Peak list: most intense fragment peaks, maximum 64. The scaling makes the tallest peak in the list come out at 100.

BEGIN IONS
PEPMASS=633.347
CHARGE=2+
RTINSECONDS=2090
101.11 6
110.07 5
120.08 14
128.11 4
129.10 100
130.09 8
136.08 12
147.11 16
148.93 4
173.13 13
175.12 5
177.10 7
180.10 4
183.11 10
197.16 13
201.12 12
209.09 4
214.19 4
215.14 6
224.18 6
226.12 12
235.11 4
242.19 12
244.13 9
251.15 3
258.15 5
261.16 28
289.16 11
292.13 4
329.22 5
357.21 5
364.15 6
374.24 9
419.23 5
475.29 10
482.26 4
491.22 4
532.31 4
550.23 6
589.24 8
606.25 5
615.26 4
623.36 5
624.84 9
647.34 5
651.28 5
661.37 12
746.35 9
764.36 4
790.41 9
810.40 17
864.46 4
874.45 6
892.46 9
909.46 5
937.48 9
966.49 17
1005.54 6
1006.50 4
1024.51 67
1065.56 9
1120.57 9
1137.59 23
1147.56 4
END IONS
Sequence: KISFEWTINK (confident, 99%)
Modified residues: none; Explained intensity: 69%; Neutral mass: 1264.679 Da; Specificity: one end was not made by the enzyme; Residues the ladder does not order: none
Peak labels:
101.11  a1
120.08  imm(F)
129.10  y1-H2O
130.09  y1-NH3
147.11  y1
173.13  internal-IS-CO
183.11  internal-IS-H2O
201.12  internal-IS
214.19  a2
215.14  internal-TI
224.18  b2-H2O
235.11  internal-SF
242.19  b2
244.13  y2-NH3
261.16  y2
329.22  b3
357.21  y3-NH3
364.15  internal-SFE
374.24  y3
475.29  y4
550.23  internal-SFEW
624.84  precursor-NH3^2
661.37  y5
790.41  y6
864.46  a7
874.45  b7-H2O
892.46  b7
937.48  y7
1005.54  b8
1006.50  y8-H2O
1024.51  y8
1120.57  y9-NH3
1137.59  y9

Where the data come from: The sample comes from Prevotella intermedia ATCC 25611 = DSM 20706. Cleavage enzyme: trypsin. Note that the instrument was Orbitrap Fusion Lumos.